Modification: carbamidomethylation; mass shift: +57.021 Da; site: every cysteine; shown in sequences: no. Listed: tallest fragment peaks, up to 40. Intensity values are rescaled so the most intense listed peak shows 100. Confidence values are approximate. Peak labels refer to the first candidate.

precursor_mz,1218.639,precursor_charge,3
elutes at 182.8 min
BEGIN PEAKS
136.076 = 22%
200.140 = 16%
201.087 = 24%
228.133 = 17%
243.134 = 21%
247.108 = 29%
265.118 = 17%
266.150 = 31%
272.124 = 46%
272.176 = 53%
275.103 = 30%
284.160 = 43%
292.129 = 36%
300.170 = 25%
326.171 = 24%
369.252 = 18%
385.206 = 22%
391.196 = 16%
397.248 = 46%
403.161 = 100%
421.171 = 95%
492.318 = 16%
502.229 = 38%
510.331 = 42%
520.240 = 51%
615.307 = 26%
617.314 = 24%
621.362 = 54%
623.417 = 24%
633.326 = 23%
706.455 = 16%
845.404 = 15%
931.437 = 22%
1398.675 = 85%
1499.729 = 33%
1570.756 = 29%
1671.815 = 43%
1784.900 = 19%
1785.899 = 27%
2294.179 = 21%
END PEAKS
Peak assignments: 617.314: y5, 931.437: y8 +GQE, 1398.675: y12, 1499.729: y13 +T, 1570.756: y14 +A, 1671.815: y15 +T, 1784.900: y16 +L, 421.171: b3 +EYQ, 520.240: b4 +V, 633.326: b5 +I, 275.103: b2-H2O, 403.161: b3-H2O, 502.229: b4-H2O, 615.307: b5-H2O, 845.404: b7-H2O, 265.118: a2, 200.140: internal QV-CO, 201.087: internal AE, 228.133: internal QV, 243.134: internal IE, 266.150: internal PSV-H2O, 272.124: internal AEA, 284.160: internal PSV, 292.129: internal YQ, 385.206: internal LAEA, 391.196: internal YQV, 510.331: internal PSVLL, 136.076: imm. Y, 1785.899: y16 M+1
Suggested sequence: EYQVIETLAEAIPSVLLLTATPEQLGQESHFAR (confidence 90%)
Formula: C164H261N41O53 | Calculated monoisotopic mass: 3652.8988 Da | Explained intensity: 76% | Protein match: RNA polymerase-associated protein RapA (rapA, B4F2H6) | Residues: 294-326 | Organism: Proteus mirabilis | Measured neutral mass: 3652.895 Da | Residues the ladder does not order: E1-Q3, E6-L17, P22-L25, G26-E28, S29-R33

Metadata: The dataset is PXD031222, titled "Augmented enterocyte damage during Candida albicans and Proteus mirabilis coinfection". The study's record names Candida albicans and Proteus mirabilis HI4320. For digestion, trypsin was used. Recorded on Q Exactive HF.